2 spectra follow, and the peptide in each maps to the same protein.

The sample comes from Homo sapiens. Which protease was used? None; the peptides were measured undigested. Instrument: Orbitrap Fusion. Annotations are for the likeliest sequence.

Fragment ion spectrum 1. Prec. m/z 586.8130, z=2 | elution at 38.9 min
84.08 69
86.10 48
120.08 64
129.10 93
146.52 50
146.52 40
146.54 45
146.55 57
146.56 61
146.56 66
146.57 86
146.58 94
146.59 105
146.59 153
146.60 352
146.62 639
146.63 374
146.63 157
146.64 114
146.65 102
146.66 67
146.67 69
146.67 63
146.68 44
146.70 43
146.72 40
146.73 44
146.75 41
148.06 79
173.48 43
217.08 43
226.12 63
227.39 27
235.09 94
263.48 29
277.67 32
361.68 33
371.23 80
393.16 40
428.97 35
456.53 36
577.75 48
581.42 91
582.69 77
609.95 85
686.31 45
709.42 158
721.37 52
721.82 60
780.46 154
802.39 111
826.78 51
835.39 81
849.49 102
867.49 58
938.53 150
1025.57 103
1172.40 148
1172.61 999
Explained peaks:
| m/z | ion |
|---|---|
| 84.08 | imm. K-NH3 |
| 86.10 | imm. L/I |
| 148.06 | y1 |
| 217.08 | y2-H2O |
| 235.09 | y2 |
| 371.23 | b3 |
| 393.16 | y4 |
| 709.42 | b6 |
| 780.46 | b7 |
| 802.39 | y8 |
| 849.49 | b8-H2O |
| 867.49 | b8 |
| 938.53 | b9 |
| 1025.57 | b10 |
| 1172.61 | precursor |
Possible identities:
1. KLEPQIASASE 0.99

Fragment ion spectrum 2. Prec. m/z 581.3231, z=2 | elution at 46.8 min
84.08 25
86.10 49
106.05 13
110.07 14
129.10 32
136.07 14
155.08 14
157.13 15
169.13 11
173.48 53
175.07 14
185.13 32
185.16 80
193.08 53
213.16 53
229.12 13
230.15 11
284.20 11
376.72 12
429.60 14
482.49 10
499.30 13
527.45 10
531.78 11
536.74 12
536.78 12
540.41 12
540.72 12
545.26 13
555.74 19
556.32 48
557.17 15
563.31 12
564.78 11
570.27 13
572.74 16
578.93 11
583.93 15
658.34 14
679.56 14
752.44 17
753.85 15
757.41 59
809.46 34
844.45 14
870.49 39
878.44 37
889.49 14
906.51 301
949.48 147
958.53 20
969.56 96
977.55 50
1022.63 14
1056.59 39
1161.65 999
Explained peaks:
| m/z | ion |
|---|---|
| 84.08 | imm. K-NH3 |
| 86.10 | imm. L/I |
| 106.05 | y1 |
| 175.07 | y2-H2O |
| 185.16 | a2 |
| 193.08 | y2 |
| 213.16 | b2 |
| 284.20 | b3 |
| 531.78 | y10 2+ |
| 757.41 | b7 |
| 870.49 | b8 |
| 878.44 | y8 |
| 949.48 | y9 |
| 969.56 | b9 |
| 1056.59 | b10 |
Possible identities:
1. VLADTKELVSS 0.99
Apparently also in the isolation window: ALAPGPVGPQRV [z=2] - b2 185.13, y4 499.30, y5 556.32, y7 752.44, y8 809.46, y9 906.51, y10 977.55

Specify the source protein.
Perilipin-3 (PLIN3, O60664).

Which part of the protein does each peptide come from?
KLEPQIASASE (84-94), VLADTKELVSS (117-127).

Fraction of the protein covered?
Coverage by residue: 22 of 434 (5%).